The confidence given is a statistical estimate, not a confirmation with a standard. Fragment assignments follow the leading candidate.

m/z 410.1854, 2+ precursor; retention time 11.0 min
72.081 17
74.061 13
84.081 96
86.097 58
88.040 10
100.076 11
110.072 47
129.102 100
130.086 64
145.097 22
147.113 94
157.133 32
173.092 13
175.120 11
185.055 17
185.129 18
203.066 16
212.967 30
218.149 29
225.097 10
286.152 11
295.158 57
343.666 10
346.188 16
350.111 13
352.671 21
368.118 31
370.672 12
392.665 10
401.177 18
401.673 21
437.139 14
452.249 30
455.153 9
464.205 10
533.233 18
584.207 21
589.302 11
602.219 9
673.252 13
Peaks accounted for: 84.081 [imm(K-NH3)], 88.040 [a1], 110.072 [imm(H)], 129.102 [y1-H2O], 130.086 [y1-NH3], 147.113 [y1], 203.066 [a2], 218.149 [y2], 225.097 [int. HS], 286.152 [y5-H2O++], 295.158 [y5++], 343.666 [y6-H2O++], 350.111 [b3-H2O], 352.671 [y6++], 368.118 [b3], 401.177 [precursor-H2O++], 401.673 [precursor-NH3++], 437.139 [b4-H2O], 452.249 [y4], 455.153 [b4], 584.207 [b5-H2O], 589.302 [y5], 602.219 [b5], 673.252 [b6]
Candidates, best first:
* DDHSFAK 0.99
Modified residues: none | Elemental formula: C35H50N10O13 | Theoretical neutral mass: 818.3559 Da | Mass error: +0.4 ppm | Intensity explained: 71% | Backbone bonds with an ion: 6 of 6 | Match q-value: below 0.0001 | From protein: DQA protein (DQA, Q95109) | Organism: Bos taurus | Measured neutral mass: 818.356 Da | Stretches of unproven order: none

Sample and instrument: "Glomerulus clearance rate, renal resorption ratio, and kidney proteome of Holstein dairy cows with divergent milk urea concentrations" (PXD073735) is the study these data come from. Taxon: Bos taurus. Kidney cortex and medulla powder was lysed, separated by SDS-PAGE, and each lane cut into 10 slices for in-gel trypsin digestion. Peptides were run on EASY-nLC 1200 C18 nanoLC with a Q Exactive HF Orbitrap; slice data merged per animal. Conditions of this sample: strain: German Holstein; material: kidney cortex and medulla; medium: total mixed ration, 15% crude protein. The proteins had been digested by trypsin. The measurements were made on Q Exactive HF.